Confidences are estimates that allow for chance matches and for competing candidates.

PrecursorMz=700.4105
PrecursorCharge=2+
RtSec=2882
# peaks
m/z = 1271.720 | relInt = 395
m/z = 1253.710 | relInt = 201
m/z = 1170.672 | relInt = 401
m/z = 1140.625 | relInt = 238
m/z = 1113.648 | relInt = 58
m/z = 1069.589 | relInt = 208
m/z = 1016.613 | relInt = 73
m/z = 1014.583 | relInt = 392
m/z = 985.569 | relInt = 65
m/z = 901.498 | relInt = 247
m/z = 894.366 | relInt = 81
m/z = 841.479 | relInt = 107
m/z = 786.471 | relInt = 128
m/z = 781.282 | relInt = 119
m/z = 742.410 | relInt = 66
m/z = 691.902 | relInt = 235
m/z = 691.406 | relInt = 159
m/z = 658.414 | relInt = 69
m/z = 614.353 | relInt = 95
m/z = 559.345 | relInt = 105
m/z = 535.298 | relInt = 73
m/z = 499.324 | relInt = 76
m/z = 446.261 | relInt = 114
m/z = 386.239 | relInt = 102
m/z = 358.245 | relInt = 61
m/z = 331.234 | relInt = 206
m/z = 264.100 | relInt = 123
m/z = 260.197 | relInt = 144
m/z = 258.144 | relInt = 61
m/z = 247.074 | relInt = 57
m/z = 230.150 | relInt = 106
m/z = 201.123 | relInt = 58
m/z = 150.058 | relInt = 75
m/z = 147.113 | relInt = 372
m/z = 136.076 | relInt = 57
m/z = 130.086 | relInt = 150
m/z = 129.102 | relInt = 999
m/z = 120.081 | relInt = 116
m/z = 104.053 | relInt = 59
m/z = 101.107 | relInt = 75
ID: KTGVLDQVLDALK [very high, 99%]
Calculated monoisotopic mass: 1398.8082 Da
Intensity explained: 86%
Bonds covered: 12 of 12
Measured neutral mass: 1398.806 Da
Residues the ladder does not order: none
Fragment matches: 147.113 y1, 260.197 y2, 331.234 y3, 446.261 y4, 559.345 y5, 658.414 y6, 786.471 y7, 901.498 y8, 1014.583 y9, 1113.648 y10, 1170.672 y11, 1271.720 y12, 230.150 b2, 386.239 b4, 499.324 b5, 614.353 b6, 742.410 b7, 841.479 b8, 1069.589 b10, 535.298 b10++, 1140.625 b11, 1253.710 b12, 129.102 y1-H2O, 130.086 y1-NH3, 101.107 a1, 358.245 a4, 691.406 precursor-H2O++, 691.902 precursor-NH3++, 258.144 internal TGV

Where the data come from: Proteolytic enzyme: trypsin. Tandem mass spectra were obtained on Orbitrap Exploris 480 by means of HCD fragmentation.